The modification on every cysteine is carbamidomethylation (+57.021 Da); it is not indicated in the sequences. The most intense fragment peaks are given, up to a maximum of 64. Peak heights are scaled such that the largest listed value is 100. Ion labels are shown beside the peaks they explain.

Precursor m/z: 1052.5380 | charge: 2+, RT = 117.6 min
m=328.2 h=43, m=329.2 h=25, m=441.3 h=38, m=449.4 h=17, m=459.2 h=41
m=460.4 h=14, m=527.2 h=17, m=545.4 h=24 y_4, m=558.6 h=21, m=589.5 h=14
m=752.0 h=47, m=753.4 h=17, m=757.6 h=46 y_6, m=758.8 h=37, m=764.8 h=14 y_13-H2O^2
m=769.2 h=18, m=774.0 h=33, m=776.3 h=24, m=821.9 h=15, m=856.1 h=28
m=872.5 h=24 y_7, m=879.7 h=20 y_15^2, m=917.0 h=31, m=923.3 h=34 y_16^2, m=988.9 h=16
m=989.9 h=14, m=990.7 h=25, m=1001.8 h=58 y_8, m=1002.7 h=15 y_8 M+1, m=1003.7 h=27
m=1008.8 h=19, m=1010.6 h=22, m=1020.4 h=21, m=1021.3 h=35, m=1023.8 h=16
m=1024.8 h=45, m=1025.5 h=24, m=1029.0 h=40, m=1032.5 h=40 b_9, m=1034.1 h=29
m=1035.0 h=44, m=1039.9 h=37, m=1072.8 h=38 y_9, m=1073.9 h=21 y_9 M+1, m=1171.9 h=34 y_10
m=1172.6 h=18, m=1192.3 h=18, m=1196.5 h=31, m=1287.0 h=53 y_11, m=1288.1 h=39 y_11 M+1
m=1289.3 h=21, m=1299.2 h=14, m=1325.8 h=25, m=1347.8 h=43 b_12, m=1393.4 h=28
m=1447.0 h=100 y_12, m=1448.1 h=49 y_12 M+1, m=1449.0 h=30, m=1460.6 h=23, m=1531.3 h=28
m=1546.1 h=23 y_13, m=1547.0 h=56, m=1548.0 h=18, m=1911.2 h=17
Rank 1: [Carbamyl]-SESLVVCDVAEDLVEKLR
ID confidence: moderate, 80%
Alternatives: nothing close
Neutral mass: 2103.061 Da

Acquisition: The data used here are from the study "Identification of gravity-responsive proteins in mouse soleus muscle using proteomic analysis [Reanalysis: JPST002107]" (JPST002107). The sample comes from Mus musculus. Digestion: trypsin. MS instrument: LTQ Orbitrap Elite | fragmentation: CID. Expect fragment mass errors of up to 0.5 m/z.